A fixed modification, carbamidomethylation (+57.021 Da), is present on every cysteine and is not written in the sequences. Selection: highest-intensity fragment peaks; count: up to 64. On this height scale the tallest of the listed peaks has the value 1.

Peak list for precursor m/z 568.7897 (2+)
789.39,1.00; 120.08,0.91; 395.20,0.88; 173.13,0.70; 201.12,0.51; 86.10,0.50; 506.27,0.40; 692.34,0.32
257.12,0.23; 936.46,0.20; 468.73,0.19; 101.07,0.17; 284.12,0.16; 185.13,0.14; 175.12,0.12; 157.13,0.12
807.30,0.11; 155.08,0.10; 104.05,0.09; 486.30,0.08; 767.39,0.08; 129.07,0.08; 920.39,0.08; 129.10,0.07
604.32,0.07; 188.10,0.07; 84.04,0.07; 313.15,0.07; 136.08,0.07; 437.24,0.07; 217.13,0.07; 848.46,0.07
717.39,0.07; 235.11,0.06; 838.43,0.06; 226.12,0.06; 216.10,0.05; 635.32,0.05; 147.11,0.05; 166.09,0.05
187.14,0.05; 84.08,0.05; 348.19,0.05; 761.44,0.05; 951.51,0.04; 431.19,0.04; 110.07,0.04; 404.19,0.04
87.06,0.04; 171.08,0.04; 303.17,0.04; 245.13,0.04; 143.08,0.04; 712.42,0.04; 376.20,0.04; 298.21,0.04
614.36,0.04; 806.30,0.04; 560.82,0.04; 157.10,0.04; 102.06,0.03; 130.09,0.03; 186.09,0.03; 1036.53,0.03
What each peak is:
y1 +R: 175.12
y4 +PYA: 506.27
y5 +E: 635.32
y6 +G: 692.34
y7 +P: 789.39
y7²⁺: 395.20
y8 +F: 936.46
y8²⁺: 468.73
b2 +SI: 201.12
b3 +F: 348.19
a2: 173.13
internal PG: 155.08
internal FP-CO: 217.13
internal YA: 235.11
internal FP: 245.13
internal PGE: 284.12
internal FPGE: 431.19
immonium E-H2O: 84.04
immonium L/I: 86.10
immonium E: 102.06
immonium F: 120.08
immonium Y: 136.08
Best hit: SIFPGEPYAR (99%)
Calculated mass: 1135.5662 Da; Error: -1.2 ppm; Neutral mass: 1135.565 Da

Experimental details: Sample species: Methylocystis hydrogenophila. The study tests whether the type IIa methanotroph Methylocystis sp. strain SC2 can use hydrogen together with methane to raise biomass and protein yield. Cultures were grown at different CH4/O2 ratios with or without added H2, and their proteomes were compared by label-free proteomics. Recorded for this sample: strain: SC2; material: cells. Proteins were cut into peptides with trypsin. Instrument | Q Exactive.